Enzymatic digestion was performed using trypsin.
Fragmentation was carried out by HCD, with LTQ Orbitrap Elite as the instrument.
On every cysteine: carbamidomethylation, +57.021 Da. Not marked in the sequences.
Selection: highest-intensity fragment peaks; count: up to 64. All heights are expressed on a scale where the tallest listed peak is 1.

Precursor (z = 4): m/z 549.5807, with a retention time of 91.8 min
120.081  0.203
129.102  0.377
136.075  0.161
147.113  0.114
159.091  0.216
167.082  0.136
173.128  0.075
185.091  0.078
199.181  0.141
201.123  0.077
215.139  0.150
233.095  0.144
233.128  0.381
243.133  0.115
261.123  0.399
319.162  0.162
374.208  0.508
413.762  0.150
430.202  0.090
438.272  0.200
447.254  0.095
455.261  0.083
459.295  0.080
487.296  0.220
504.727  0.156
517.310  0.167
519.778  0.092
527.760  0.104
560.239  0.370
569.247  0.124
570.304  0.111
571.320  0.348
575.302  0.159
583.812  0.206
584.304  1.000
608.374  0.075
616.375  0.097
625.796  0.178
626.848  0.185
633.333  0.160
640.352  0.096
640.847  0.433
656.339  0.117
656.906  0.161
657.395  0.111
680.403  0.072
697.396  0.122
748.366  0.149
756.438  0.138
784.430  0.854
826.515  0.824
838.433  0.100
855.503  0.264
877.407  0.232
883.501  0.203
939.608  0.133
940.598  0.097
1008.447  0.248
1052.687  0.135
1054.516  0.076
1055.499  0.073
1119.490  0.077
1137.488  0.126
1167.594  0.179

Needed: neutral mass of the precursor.
Applying (m/z − 1.00728) × 4 yields 2194.294 Da.

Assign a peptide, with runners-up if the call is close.
TRIAEVGGVPYLLPLVNQKK, probability 99%

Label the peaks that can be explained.
b(8) 784.430
y(7) 826.515
PYL internal 374.208
y(1)-H2O 129.102
b(5) 571.320
a(9) 855.503
b(9) 883.501
y(11)^3 438.272
y(4) 517.310
y(11)^2 656.906
imm(Y) 136.075
y(7)^2 413.762
a(8) 756.438
y(9) 1052.687
y(8) 939.608
y(1) 147.113
y(5) 616.375
LVNQ internal 455.261
y(10)^2 608.374